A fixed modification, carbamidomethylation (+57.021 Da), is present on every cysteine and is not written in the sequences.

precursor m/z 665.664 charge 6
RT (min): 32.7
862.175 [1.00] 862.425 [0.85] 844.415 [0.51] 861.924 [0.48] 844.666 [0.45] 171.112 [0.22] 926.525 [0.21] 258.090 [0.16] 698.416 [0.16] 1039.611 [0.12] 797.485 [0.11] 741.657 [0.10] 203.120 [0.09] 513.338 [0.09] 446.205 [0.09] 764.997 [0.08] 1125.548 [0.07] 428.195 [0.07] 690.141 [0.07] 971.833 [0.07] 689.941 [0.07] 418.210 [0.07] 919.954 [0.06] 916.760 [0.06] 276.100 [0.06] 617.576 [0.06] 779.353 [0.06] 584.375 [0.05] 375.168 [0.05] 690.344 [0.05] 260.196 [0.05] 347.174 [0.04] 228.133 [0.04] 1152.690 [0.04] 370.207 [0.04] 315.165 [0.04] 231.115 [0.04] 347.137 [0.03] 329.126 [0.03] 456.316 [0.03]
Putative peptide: VAGSMVASGDMAHATHPNYPERHEPGHLIEVNAGPVLK
Match probability: 90%
Molecular formula: C173H270N52O53S2
Matched intensity: 28%
Bonds covered: 13 of 37
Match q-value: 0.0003
Source protein: Probable M18 family aminopeptidase 2 (apeB, I7FLC6)
Position in protein: 293-330
Neutral mass: 3987.940 Da
Peak annotations:
* 171.112 = b2
* 228.133 = b3
* 258.090 = int GSM-H2O
* 260.196 = y2
* 276.100 = int GSM
* 315.165 = b4
* 347.137 = int AGSM
* 375.168 = int GSMV
* 418.210 = a5
* 428.195 = b5-H2O
* 446.205 = b5
* 456.316 = y4
* 513.338 = y5
* 584.375 = y6
* 698.416 = y7
* 797.485 = y8
* 926.525 = y9
* 1039.611 = y10
* 1152.690 = y11

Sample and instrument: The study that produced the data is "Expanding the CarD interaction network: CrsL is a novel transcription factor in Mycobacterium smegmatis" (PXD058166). This sample is of Mycolicibacterium smegmatis origin. The sample: material: cells; genotype: ApeB-FLAG; treatment: anhydrotetracycline induction; dose: 10 ng/mL anhydrotetracycline; time: exponential phase (6 h); medium: Middlebrook 7H9 with 0.2% glycerol and 0.05% Tween 80; extract: anti-FLAG immunoprecipitation eluate. The protease here was trypsin. The instrument in this experiment was Orbitrap Fusion Lumos; ions were fragmented by HCD.